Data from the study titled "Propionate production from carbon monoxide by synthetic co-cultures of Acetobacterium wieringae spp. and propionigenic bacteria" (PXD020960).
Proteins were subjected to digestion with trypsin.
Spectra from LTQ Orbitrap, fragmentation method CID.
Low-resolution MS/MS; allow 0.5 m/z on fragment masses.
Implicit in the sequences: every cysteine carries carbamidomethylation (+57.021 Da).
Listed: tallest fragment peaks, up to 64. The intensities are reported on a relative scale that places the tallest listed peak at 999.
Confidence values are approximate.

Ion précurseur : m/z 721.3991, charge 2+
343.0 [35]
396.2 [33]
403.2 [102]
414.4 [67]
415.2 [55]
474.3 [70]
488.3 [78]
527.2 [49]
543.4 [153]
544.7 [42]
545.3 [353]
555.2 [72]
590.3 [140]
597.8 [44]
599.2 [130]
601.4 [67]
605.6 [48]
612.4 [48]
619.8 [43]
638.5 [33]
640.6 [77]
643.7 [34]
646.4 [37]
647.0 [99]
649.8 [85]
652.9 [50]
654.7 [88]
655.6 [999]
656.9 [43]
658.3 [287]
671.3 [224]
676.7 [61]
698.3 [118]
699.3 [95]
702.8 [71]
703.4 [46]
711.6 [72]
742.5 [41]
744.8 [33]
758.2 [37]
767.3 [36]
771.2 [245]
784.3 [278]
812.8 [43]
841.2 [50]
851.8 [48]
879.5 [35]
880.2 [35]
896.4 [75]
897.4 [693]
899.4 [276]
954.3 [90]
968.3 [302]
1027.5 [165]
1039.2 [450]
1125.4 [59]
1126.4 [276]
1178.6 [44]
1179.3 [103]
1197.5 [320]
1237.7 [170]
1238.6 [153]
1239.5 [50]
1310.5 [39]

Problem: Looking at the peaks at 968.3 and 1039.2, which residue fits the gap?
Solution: The peaks are 70.9 apart, matching alanine (A) with residue mass 71.0.

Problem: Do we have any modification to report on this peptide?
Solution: No reportable modification.

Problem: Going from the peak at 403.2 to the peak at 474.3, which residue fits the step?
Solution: The spacing of 71.1 matches alanine (A), whose residue mass is 71.0.

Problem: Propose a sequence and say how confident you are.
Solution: ADEVGAQIIAASALL [confident, 99%]

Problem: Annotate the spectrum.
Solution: 897.4 [b9], 1039.2 [b11], 545.3 [y6], 1197.5 [b13], 968.3 [b10], 658.3 [y7], 784.3 [b8], 899.4 [y9], 1126.4 [b12 or y12], 771.2 [y8], 671.3 [b7], 1237.7 [y13-H2O], 1027.5 [y11], 543.4 [b6], 1238.6 [y13-H2O isotope], 403.2 [y4], 474.3 [y5], 527.2 [y6-H2O], 1310.5 [b14], 767.3 [b8-NH3], 880.2 [b9-NH3], 879.5 [b9-H2O]